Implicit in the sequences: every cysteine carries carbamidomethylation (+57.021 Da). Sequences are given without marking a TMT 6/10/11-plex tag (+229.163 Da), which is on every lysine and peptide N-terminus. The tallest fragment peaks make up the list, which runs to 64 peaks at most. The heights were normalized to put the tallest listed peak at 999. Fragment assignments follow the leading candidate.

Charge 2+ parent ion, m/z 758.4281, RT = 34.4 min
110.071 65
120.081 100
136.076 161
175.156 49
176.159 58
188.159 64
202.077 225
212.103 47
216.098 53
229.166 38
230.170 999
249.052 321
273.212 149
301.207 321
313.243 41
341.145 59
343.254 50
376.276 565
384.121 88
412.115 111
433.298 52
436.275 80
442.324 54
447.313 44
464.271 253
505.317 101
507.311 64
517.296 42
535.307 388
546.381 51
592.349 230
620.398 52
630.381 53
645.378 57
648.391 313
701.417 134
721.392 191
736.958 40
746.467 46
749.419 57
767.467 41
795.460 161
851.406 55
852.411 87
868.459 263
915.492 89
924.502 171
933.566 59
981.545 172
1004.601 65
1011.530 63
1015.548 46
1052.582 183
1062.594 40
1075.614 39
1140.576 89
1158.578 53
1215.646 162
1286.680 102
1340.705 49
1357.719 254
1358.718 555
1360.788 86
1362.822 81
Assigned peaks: 376.276 is y1+ +K, 505.317 is y2+ +E, 592.349 is y3+ +S, 721.392 is y4+ +E, 868.459 is y5+ +F, 981.545 is y6+ +L, 1052.582 is y7+ +A, 1215.646 is y8+ +Y, 301.207 is b1+ +A, 464.271 is b2+ +Y, 535.307 is b3+ +A, 648.391 is b4+ +L, 795.460 is b5+ +F, 924.502 is b6+ +E, 1011.530 is b7+ +S, 1140.576 is b8+ +E, 517.296 is b3-H2O+, 630.381 is b4-H2O+, 273.212 is a1+, 436.275 is a2+, 507.311 is a3+, 620.398 is a4+, 767.467 is a5+, 749.419 is parent-H2O++, 120.081 is imm(F), 136.076 is imm(Y), 230.170 is tag ion
Peptide: AYALFESEK (very strong)
Mods: only the fixed ones
Formula: C65[13C]8H112N12[15N]2O20
Theoretical neutral mass: 1514.8386 Da
Matched intensity: 61%
Bonds covered: 8 of 8
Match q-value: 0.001
From protein: Tetratricopeptide repeat protein (EU348_19200, A0A411DS80)
Protein positions: 697-705
Neutral mass: 1514.842 Da
Order not shown by the fragments: none

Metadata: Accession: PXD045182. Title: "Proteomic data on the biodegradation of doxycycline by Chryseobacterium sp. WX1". Species: Chryseobacterium sp. P567. Sample details: strain: WX1; material: cells; time: 24 h; medium: doxycycline degradation medium. Digestion: trypsin. Spectra were acquired by HCD fragmentation; the instrument was Orbitrap Exploris 480.